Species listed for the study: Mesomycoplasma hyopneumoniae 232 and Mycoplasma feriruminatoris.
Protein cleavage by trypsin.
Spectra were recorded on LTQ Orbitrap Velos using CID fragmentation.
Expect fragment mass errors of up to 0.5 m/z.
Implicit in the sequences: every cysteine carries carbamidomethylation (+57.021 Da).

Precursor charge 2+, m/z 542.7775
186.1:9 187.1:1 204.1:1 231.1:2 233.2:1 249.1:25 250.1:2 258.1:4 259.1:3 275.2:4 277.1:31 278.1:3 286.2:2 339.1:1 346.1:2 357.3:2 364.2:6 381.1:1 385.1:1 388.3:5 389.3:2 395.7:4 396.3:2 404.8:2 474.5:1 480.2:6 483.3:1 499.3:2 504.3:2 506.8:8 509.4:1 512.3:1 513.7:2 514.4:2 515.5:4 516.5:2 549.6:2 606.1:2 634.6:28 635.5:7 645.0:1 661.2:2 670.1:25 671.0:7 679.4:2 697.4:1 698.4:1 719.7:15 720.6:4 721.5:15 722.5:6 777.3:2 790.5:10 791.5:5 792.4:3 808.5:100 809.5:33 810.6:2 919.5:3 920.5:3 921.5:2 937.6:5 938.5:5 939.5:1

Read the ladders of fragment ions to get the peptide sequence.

Precursor neutral mass is 1083.540 Da (m/z 542.7775, charge state 2+).

y series, C-terminal end first, starting from the mass of water plus a proton (19.018):
y2 275.2: +256.2 = tentatively K/Q + K/Q
y3 388.3: +113.1 = L/I
y5 721.5: +333.2 = tentatively F + W, or M(+15.99) + W, order unknown
y6 808.5: +87.0 = S
y7 937.6: +129.1 = E
Mass difference, last y ion to MH+: 146.9 = F

With a proton (1.007) as the starting point, the b ladder from the N-terminus reads:
b2 277.1: +276.1 = tentatively E + F, or E + M(+15.99), or L/I + Y, order unknown
b3 364.2: +87.1 = S
b(n) 938.5: +574.3 = an unassigned stretch
Final b -> MH+ less water: 128.0 = K/Q

The complement of y 275.2 lies 128.1 from b 938.5: K/Q

Together the steps give FES[333.2]L(K/Q)(K/Q), with each open stretch written as its mass. L = Leu or Ile.

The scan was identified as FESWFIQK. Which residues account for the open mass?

The gap of 333.2 is WF, calculated 333.148.
Total: 1083.539 Da calculated, 1083.540 Da from the precursor.

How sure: 99%
Fragment ions:
y2 275.2
y3 388.3
y5 721.5
y6 808.5
y7 937.6
b2 277.1
b3 364.2
b7 938.5
y2-NH3 258.1
y6-H2O 790.5
y7-H2O 919.5
b3-H2O 346.1
a2 249.1
y3 M+1 389.3
y5 M+1 722.5
y6 M+1 809.5
b7 M+1 939.5